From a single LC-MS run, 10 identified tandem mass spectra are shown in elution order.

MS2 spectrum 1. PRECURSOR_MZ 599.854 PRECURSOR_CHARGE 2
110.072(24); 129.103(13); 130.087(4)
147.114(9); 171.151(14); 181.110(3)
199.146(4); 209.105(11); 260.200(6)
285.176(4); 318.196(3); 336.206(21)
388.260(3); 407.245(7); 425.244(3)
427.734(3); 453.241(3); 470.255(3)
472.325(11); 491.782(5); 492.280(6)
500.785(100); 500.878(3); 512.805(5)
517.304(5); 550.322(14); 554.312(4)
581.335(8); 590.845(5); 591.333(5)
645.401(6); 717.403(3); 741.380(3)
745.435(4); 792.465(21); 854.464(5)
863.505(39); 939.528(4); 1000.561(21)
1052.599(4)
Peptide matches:
- VVHAFKEQLK (99%)
Intensity explained: 87%; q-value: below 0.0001; From protein: NAD(P)H-dependent oxidoreductase subunit E (C3Y92_00825, A0A4P6HX88)
Annotation: {"110.072": "imm. H", "129.103": "y1-H2O", "130.087": "y1-NH3", "147.114": "y1", "171.151": "a2", "181.110": "int(HA-CO)", "199.146": "b2", "209.105": "int(HA)", "260.200": "y2", "318.196": "b3-H2O", "336.206": "b3", "388.260": "y3", "407.245": "b4", "470.255": "b8++", "491.782": "y8-H2O++", "492.280": "y8-NH3++", "500.785": "y8++", "517.304": "y4", "550.322": "y9++", "554.312": "b5", "590.845": "prec-H2O++", "591.333": "prec-NH3++", "645.401": "y5", "792.465": "y6", "863.505": "y7", "939.528": "b8", "1000.561": "y8", "1052.599": "b9"}

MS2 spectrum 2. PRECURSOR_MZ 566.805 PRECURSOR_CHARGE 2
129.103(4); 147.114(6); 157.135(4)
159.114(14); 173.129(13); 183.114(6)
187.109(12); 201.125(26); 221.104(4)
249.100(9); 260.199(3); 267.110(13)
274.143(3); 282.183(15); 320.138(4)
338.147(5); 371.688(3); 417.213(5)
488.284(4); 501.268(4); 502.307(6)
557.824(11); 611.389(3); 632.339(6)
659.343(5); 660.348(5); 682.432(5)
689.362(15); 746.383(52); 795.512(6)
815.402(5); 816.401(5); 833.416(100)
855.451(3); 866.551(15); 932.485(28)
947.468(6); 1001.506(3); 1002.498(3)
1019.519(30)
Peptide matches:
- ISVSGGGSGNGIK (99%)
Intensity explained: 77%; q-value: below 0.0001; From protein: Phosphate-binding protein (C3Y92_03205, A0A4P6HGM9)
Annotation: {"129.103": "y1-H2O", "147.114": "y1", "159.114": "int(SV-CO)", "173.129": "a2", "183.114": "b2-H2O", "187.109": "int(SV)", "201.125": "b2", "260.199": "y2", "274.143": "int(SVS)", "282.183": "b3-H2O", "417.213": "y10++", "488.284": "y5", "501.268": "b6", "632.339": "y7", "689.362": "y8", "746.383": "y9", "815.402": "y10-H2O", "816.401": "y10-H2O isotope", "833.416": "y10", "932.485": "y11", "1001.506": "y12-H2O", "1002.498": "y12-NH3", "1019.519": "y12"}
Probably co-isolated: EHALAHTLLK/2 at m/z 566.83, with b2 267.110, b3 338.147, y5 611.389, y6 682.432, y7 795.512, y8 866.551

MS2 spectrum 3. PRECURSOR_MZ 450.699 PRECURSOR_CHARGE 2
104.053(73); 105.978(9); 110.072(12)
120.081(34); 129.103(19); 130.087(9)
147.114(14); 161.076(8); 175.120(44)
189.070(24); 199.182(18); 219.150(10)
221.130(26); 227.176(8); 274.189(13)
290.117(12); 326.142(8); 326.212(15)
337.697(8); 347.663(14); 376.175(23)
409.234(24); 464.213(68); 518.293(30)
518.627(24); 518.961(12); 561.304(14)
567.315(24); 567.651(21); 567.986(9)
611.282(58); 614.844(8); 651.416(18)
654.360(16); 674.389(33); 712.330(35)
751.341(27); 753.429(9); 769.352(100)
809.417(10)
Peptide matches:
- MGTFSSDR (99%)
Intensity explained: 55%; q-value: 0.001; From protein: Alpha-1,4 glucan phosphorylase (C3Y92_18205, A0A4P6HP61)
Annotation: {"104.053": "imm. M", "120.081": "imm. F", "161.076": "a2", "175.120": "y1", "189.070": "b2", "290.117": "b3", "347.663": "y6-H2O++", "376.175": "y7-H2O++", "464.213": "y4", "611.282": "y5", "712.330": "y6", "751.341": "y7-H2O", "769.352": "y7"}

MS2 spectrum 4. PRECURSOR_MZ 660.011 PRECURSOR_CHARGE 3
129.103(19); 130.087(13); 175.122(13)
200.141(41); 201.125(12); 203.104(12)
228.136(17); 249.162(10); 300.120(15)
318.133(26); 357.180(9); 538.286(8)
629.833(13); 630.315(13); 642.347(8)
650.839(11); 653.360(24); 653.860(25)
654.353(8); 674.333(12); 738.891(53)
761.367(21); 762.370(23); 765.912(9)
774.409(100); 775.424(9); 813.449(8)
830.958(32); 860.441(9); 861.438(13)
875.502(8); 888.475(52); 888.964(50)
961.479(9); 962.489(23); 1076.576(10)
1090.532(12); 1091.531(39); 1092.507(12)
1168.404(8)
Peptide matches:
- TTDIAGNPAEIVVGGRHDR (90%)
Intensity explained: 45%; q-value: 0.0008; From protein: Chorismate synthase (aroC, A0A4P6HJH5)
Annotation: {"175.122": "y1", "203.104": "b2", "300.120": "b3-H2O", "318.133": "b3", "653.360": "y12++", "653.860": "y12++ isotope", "738.891": "y14++", "765.912": "y15-NH3++", "774.409": "y15++", "830.958": "y16++", "888.475": "y17++"}
Probably co-isolated: NIETVSPEAMAR/2 at m/z 659.33, with b2 228.136, b3 357.180, y6 674.333, y7 761.367, y8 860.441, y10 1090.532

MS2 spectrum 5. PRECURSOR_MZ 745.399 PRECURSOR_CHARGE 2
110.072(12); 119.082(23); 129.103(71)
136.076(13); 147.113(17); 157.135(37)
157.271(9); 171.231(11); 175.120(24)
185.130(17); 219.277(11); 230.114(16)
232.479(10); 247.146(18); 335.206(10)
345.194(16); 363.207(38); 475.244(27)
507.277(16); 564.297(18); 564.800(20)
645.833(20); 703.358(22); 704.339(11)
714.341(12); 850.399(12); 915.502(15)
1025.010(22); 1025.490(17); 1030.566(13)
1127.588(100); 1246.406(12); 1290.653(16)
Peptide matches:
- KAYPDLVIDYHR (99%)
Intensity explained: 50%; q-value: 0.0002; From protein: Pyruvate carboxylase (C3Y92_12890, A0A4P6HN69)
Annotation: {"110.072": "imm. H", "136.076": "imm. Y", "175.120": "y1", "335.206": "a3", "345.194": "b3-H2O", "363.207": "b3", "475.244": "y3", "564.297": "y9++", "564.800": "y9++ isotope", "645.833": "y10++", "703.358": "y5", "915.502": "y7", "1127.588": "y9", "1290.653": "y10"}

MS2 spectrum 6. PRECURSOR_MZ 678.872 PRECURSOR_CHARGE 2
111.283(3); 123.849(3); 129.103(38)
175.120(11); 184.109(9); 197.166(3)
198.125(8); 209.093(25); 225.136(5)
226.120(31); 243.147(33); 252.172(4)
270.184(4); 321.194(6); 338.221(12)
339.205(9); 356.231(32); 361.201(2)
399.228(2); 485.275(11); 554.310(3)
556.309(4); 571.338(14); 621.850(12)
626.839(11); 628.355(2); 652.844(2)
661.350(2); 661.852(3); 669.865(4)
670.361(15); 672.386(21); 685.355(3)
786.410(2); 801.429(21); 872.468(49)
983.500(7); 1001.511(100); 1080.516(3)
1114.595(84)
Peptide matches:
- NKLEAETPIWR (99%)
Intensity explained: 79%; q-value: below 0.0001; From protein: NYN domain-containing protein (C3Y92_04275, A0A4P6HN03)
Annotation: {"175.120": "y1", "225.136": "b2-H2O", "226.120": "b2-NH3", "243.147": "b2", "338.221": "b3-H2O", "339.205": "b3-NH3", "356.231": "b3", "361.201": "y2", "485.275": "b4", "554.310": "y4-NH3", "556.309": "b5", "571.338": "y4", "621.850": "y10++", "669.865": "prec-H2O++", "670.361": "prec-NH3++", "672.386": "y5", "685.355": "b6", "786.410": "b7", "801.429": "y6", "872.468": "y7", "983.500": "y8-H2O", "1001.511": "y8", "1114.595": "y9"}

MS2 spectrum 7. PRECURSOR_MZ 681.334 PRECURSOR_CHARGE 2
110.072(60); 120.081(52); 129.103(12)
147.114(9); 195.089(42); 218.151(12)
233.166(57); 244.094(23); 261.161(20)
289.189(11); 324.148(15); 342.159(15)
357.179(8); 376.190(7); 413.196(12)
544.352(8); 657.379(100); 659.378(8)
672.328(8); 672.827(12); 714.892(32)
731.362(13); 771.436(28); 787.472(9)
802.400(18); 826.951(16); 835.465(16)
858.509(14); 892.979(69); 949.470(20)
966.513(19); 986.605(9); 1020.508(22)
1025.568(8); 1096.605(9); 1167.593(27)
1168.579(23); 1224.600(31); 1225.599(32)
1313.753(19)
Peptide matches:
- HGFAFAGQNAWR (99%)
Intensity explained: 38%; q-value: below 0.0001; From protein: Nitronate monooxygenase (C3Y92_12785, A0A4P6HN50)
Annotation: {"110.072": "imm. H", "120.081": "imm. F", "195.089": "b2", "324.148": "b3-H2O", "342.159": "b3", "413.196": "b4", "672.328": "prec-H2O++", "672.827": "prec-H2O++ isotope", "731.362": "y6", "802.400": "y7", "949.470": "y8", "1020.508": "y9", "1224.600": "y11", "1225.599": "y11 isotope"}

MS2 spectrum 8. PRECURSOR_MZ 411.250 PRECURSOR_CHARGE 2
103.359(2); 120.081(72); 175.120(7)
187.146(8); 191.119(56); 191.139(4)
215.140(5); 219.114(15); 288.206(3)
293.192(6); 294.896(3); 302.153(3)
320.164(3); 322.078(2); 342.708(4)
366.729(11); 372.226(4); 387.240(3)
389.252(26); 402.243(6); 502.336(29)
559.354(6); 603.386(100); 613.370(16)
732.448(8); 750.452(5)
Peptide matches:
- AFTLTLR (99%)
Intensity explained: 90%; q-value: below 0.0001; From protein: Iron transporter FeoA (C3Y92_08995, A0A4P6HJG9)
Annotation: {"120.081": "imm. F", "175.120": "y1", "187.146": "int(TL-CO)", "191.119": "a2", "215.140": "int(TL)", "219.114": "b2", "288.206": "y2", "293.192": "y5-H2O++", "302.153": "b3-H2O", "320.164": "b3", "366.729": "y6-H2O++", "372.226": "y3-NH3", "389.252": "y3", "402.243": "prec-H2O++", "502.336": "y4", "603.386": "y5", "732.448": "y6-H2O", "750.452": "y6"}

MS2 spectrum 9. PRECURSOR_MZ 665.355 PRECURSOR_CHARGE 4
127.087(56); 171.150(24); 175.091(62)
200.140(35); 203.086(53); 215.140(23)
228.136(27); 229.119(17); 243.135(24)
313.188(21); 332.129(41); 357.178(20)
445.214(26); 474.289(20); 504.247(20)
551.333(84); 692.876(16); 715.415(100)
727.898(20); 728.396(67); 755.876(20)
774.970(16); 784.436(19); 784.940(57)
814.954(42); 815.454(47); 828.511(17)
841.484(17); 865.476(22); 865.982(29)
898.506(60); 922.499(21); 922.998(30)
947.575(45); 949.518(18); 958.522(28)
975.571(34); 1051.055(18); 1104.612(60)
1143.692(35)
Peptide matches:
- AMELLDAANTGAYGHPVPTVVPLGHK (90%)
Intensity explained: 41%; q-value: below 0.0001; From protein: Hydroxylamine reductase (hcp, A0A4P6I3Q1)
Annotation: {"175.091": "a2", "203.086": "b2", "332.129": "b3", "445.214": "b4", "474.289": "y9++", "551.333": "y5", "814.954": "y16++", "815.454": "y16++ isotope", "865.476": "y17++", "865.982": "y17++ isotope", "922.499": "y18++", "922.998": "y18++ isotope", "947.575": "y9", "1051.055": "y21++", "1143.692": "y11"}

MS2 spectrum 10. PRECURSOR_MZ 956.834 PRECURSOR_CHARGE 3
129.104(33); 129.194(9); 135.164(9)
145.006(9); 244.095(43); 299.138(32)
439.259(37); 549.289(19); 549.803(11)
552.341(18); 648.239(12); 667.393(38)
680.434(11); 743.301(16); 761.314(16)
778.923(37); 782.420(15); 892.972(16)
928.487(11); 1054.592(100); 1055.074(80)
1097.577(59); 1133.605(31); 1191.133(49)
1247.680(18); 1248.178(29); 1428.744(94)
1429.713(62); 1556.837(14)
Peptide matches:
- GADMLDGTPLLDIKPYAPAFDAPAGPVR (90%)
Intensity explained: 71%; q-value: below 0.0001; From protein: tRNA (N6-threonylcarbamoyladenosine(37)-N6)-methyltransferase TrmO (tsaA, A0A4P6HP69)
Annotation: {"244.095": "b3", "439.259": "int(PLLD)", "549.289": "y11++", "552.341": "int(PLLDI)", "667.393": "y7", "680.434": "int(PLLDIK)", "743.301": "b8-H2O", "761.314": "b8", "778.923": "y15++", "782.420": "y8", "892.972": "y17++", "1054.592": "y20++", "1097.577": "y11", "1133.605": "y22++", "1191.133": "y23++", "1247.680": "y24++", "1248.178": "y24++ isotope", "1428.744": "y14", "1556.837": "y15"}

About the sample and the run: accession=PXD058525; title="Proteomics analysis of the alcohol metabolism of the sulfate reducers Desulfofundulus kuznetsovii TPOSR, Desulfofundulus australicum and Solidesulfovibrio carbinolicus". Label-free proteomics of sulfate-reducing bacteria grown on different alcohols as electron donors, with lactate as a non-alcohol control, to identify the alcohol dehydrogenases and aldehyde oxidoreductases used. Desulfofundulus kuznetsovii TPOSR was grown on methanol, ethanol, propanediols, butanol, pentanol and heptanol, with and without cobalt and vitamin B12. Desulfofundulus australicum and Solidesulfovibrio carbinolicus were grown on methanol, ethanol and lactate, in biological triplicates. The protease here was trypsin. Mass spectrometer Orbitrap Exploris 480, fragmentation HCD.